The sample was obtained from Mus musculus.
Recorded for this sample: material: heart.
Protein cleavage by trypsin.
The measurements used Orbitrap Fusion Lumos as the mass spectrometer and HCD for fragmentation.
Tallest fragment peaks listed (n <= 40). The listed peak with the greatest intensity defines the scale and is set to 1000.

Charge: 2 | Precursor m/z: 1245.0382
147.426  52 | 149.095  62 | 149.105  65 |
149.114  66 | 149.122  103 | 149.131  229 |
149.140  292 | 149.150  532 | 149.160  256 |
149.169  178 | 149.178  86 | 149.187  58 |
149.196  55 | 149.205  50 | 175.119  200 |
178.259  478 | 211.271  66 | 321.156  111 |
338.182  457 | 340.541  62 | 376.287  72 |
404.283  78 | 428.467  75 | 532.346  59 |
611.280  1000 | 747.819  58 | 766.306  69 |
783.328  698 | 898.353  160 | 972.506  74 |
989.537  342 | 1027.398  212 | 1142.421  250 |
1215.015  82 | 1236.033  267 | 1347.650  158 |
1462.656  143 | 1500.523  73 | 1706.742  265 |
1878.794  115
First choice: [TMTpro]-VQGREDENDDEDGDSGEYR
Chance of being right: 0.99
Chemical formula: C92[13C]7H150N28[15N]2O45
Calculated mass: 2488.0547 Da
Share of listed intensity explained: 60%
Bond coverage: 10 of 18
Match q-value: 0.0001
Source protein: Histidine-rich calcium-binding protein (Hrc, Q9WVE4)
Protein's organism: Mus musculus
Observed mass: 2488.062 Da
Stretches of unproven order: G3-D6, E7-D9, G13-D14, S15-E17
Annotation: 611.280 [y5], 783.328 [y7], 338.182 [y2], 989.537 [b6], 1236.033 [precursor-H2O²⁺], 1706.742 [b12], 1142.421 [y10], 1027.398 [y9], 175.119 [y1], 898.353 [y8], 1347.650 [b9], 1878.794 [b14], 321.156 [y2-NH3], 404.283 [b1], 972.506 [b6-NH3], 1500.523 [y13], 376.287 [a1], 766.306 [y7-NH3], 532.346 [b2]